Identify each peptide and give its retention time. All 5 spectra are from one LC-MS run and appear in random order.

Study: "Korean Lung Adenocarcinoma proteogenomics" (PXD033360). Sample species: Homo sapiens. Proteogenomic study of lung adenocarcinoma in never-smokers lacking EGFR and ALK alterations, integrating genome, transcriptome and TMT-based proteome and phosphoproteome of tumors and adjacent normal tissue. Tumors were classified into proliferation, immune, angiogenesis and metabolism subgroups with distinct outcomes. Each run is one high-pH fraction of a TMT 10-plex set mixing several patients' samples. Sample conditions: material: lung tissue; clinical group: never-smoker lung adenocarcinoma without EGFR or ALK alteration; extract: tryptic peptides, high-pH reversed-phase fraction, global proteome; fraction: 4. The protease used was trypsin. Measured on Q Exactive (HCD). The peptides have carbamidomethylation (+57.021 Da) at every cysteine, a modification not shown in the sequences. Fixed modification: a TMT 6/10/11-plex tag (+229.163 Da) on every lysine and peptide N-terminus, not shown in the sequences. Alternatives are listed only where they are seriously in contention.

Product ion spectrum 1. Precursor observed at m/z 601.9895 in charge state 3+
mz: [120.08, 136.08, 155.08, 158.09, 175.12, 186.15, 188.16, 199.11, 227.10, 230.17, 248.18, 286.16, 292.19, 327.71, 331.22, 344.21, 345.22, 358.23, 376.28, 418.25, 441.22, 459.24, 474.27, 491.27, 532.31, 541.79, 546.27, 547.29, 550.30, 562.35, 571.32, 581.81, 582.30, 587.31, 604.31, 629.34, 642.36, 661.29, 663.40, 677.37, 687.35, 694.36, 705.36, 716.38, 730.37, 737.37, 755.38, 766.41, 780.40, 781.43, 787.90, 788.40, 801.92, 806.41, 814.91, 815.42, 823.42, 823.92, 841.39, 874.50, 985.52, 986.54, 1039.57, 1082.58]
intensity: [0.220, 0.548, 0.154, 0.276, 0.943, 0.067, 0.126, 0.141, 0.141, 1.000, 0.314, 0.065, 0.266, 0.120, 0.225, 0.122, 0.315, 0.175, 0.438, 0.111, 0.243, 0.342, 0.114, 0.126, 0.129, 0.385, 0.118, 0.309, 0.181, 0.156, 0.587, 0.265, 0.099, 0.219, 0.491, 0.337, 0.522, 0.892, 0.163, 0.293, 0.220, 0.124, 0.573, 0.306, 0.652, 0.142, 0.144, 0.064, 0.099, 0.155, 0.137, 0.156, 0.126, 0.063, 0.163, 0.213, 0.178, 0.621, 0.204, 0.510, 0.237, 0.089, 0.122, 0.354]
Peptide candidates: {"TSEGTPGFRAPEVAR": "high"}
Interpreted peaks: 230.17 is cleaved tag | 175.12 is y1 | 730.37 is b12²⁺ | 571.32 is y5 | 705.36 is b5 | 642.36 is y6 | 604.31 is b4 | 541.79 is y10-NH3²⁺ | 1082.58 is y10-NH3 | 629.34 is y12²⁺ | 345.22 is y3 | 547.29 is b3 | 677.37 is a5 | 158.09 is y1-NH3 | 581.81 is b9²⁺ | 985.52 is y9-NH3 | 331.22 is b1 | 120.08 is immonium F | 687.35 is b5-H2O | 815.42 is b14²⁺ | 550.30 is y10²⁺ | 781.43 is y7-NH3 | 155.08 is internal-PG | 737.37 is y14²⁺ | 199.11 is internal-TP | 227.10 is internal-PE | 474.27 is y4 | 418.25 is b2 | 286.16 is y5²⁺
Looks chimeric with: NDSDPTYGQQGHPNTWK, charge 4, m/z 601.55; its peaks: 376.28 is y1 | 459.24 is b2 | 546.27 is b3 | 562.35 is y2 | 661.29 is b4 | 663.40 is y3 | 874.50 is y5
Recorded at 100.0 min

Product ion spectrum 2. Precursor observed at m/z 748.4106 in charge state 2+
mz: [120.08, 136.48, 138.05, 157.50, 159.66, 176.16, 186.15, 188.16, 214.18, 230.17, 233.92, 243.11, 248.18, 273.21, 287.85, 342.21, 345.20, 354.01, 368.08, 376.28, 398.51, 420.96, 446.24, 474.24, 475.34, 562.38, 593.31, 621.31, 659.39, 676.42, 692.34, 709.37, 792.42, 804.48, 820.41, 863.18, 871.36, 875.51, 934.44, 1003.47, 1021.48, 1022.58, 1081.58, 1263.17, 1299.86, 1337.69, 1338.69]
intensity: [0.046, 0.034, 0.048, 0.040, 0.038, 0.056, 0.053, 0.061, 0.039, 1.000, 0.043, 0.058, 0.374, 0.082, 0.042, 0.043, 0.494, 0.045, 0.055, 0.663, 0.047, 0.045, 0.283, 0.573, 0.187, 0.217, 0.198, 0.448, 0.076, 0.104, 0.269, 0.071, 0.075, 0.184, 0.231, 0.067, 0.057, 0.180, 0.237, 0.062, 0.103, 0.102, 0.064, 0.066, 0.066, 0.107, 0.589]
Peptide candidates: {"DEFAQNSVK": "high"}
Interpreted peaks: 230.17 is cleaved tag | 376.28 is y1 | 474.24 is b2 | 345.20 is b1 | 621.31 is b3 | 446.24 is a2 | 692.34 is b4 | 934.44 is b6 | 820.41 is b5 | 562.38 is y3 | 593.31 is a3 | 475.34 is y2 | 804.48 is y5 | 875.51 is y6 | 676.42 is y4 | 1021.48 is b7 | 1022.58 is y7 | 659.39 is y4-NH3 | 1003.47 is b7-H2O | 243.11 is internal-QN | 120.08 is immonium F
Recorded at 107.7 min

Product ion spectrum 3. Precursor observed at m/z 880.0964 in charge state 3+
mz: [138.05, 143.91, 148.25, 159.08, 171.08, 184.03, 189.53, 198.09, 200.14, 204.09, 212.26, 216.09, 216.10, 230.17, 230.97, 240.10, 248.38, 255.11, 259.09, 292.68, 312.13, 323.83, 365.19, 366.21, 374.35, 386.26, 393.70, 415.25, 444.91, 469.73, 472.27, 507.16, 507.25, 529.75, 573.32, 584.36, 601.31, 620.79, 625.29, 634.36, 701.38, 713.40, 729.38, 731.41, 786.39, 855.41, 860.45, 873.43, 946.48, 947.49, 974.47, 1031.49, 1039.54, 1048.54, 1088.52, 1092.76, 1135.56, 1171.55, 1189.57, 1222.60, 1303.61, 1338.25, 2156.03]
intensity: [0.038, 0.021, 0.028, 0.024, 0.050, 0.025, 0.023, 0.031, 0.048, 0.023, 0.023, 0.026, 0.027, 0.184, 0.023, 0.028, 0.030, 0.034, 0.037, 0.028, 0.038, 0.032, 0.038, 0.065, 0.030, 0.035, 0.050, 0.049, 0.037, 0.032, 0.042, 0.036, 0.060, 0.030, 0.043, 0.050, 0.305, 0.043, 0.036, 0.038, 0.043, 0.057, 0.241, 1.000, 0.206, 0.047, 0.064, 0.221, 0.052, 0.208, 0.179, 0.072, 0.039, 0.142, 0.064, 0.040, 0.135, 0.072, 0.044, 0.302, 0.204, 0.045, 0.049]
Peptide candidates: {"GQGEQGSTGGTNISSTSEPKEE": "high"}
Interpreted peaks: 731.41 is y4 | 601.31 is b4 | 1222.60 is y9 | 729.38 is b5 | 873.43 is b7 | 947.49 is y6 | 786.39 is b6 | 1303.61 is b12 | 230.17 is cleaved tag | 974.47 is b8 | 1048.54 is y7 | 1135.56 is y8 | 1031.49 is b9 | 1171.55 is b11-H2O | 366.21 is y4²⁺ | 1088.52 is b10 | 860.45 is y5 | 713.40 is y4-H2O | 946.48 is a8 | 584.36 is internal-EPK | 415.25 is b2 | 855.41 is b7-H2O | 1189.57 is b11 | 701.38 is a5 | 573.32 is a4 | 472.27 is b3 | 634.36 is y3 | 259.09 is y2-H2O | 198.09 is internal-TN-H2O | 216.10 is internal-TN | 159.08 is internal-TG
Recorded at 91.9 min

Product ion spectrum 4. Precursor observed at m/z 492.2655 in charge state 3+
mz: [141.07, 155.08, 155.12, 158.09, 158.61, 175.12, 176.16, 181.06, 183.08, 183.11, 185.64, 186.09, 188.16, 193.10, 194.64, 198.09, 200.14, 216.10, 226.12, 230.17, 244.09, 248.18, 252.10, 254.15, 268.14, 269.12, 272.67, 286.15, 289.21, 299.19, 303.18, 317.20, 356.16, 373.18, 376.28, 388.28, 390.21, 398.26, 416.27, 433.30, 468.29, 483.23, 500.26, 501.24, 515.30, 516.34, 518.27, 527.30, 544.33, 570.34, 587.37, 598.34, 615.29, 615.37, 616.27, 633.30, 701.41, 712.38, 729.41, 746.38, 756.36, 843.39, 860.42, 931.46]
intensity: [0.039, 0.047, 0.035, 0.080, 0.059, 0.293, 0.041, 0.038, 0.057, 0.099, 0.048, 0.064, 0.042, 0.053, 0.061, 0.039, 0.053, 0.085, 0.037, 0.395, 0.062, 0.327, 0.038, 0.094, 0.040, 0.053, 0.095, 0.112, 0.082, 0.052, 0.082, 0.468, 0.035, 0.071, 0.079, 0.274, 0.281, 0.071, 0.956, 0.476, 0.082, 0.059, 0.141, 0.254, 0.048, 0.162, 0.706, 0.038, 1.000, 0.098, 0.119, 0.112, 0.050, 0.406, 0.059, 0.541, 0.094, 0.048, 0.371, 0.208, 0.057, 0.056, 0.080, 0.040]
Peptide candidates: {"SVQANLDQSQR": "high"}
Interpreted peaks: 544.33 is b3 | 416.27 is b2 | 518.27 is y4 | 633.30 is y5 | 317.20 is b1 | 615.37 is b4 | 230.17 is cleaved tag | 729.41 is b5 | 175.12 is y1 | 390.21 is y3 | 388.28 is a2 | 501.24 is y4-NH3 | 746.38 is y6 | 516.34 is a3 | 500.26 is y4-H2O | 587.37 is a4 | 598.34 is b4-NH3 | 286.15 is y2-NH3 | 701.41 is a5 | 216.10 is internal-QS | 289.21 is a1 | 303.18 is y2 | 158.09 is y1-NH3 | 860.42 is y7 | 398.26 is b2-H2O | 373.18 is y3-NH3 | 186.09 is internal-AN | 244.09 is internal-DQ | 616.27 is y5-NH3 | 843.39 is y7-NH3 | 615.29 is y5-H2O | 712.38 is b5-NH3 | 931.46 is y8 | 198.09 is internal-QS-H2O | 527.30 is b3-NH3
Recorded at 88.5 min

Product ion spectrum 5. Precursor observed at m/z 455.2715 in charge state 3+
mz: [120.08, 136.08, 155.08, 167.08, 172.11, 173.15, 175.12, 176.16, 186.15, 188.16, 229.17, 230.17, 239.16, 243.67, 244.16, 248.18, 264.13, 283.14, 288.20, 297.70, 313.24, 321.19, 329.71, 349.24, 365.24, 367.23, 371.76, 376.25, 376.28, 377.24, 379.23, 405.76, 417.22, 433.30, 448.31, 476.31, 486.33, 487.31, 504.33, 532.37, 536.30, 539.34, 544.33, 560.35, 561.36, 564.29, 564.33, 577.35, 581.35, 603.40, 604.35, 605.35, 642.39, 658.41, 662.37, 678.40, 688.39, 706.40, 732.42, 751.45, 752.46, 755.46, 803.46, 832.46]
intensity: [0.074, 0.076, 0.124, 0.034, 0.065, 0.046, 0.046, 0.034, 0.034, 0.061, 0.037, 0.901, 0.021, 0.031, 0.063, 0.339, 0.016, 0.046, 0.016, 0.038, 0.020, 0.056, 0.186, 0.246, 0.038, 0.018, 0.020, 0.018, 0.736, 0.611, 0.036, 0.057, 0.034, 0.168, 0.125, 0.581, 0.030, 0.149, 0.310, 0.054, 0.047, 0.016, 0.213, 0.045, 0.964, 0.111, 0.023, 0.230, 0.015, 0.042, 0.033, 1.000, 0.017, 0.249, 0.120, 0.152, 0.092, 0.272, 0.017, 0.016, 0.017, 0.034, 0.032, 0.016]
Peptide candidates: {"FVETPGQK": "high"}
Interpreted peaks: 605.35 is b3 | 561.36 is y3 | 230.17 is cleaved tag | 376.28 is y1 | 377.24 is b1 | 476.31 is b2 | 504.33 is y2 | 706.40 is b4 | 658.41 is y4 | 349.24 is a1 | 577.35 is a3 | 544.33 is y3-NH3 | 329.71 is y4²⁺ | 678.40 is a4 | 487.31 is y2-NH3 | 448.31 is a2 | 155.08 is internal-PG | 688.39 is b4-H2O | 120.08 is immonium F | 244.16 is y2-NH3²⁺ | 321.19 is y4-NH3²⁺ | 283.14 is internal-PGQ | 803.46 is b5 | 486.33 is y2-H2O
Recorded at 115.6 min